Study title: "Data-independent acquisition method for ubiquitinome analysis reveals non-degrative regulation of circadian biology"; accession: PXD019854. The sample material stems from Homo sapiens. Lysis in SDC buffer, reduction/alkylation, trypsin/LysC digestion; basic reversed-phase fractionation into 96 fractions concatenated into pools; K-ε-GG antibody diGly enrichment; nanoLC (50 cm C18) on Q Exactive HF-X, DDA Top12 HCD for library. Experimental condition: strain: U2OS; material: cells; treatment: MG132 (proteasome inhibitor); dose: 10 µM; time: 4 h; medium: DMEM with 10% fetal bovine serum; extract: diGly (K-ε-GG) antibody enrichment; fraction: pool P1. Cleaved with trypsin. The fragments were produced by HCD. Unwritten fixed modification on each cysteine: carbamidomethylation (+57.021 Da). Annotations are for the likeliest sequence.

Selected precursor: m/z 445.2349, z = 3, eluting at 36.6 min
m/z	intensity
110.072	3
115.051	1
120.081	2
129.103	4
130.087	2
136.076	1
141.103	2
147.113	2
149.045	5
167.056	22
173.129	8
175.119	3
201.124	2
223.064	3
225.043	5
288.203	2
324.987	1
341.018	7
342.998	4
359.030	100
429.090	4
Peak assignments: 175.119 [y1] | 288.203 [y2] | 201.124 [b2] | 173.129 [a2]
Interpretation: SLK(gg)DINNM(ox)IR
Chance of being right: 0.90
Runners-up: none
Modified residues: a diglycine remnant of ubiquitin on K3 and oxidation on M8; Theoretical neutral mass: 1332.6820 Da; Precursor mass error: +0.7 ppm; Bond coverage: 3 of 9; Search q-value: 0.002; Source protein: Retinoblastoma-like protein 1 (RBL1, P28749); Location: 1013-1022; Precursor neutral mass: 1332.683 Da; Residues the ladder does not order: S1-L2, K3-M8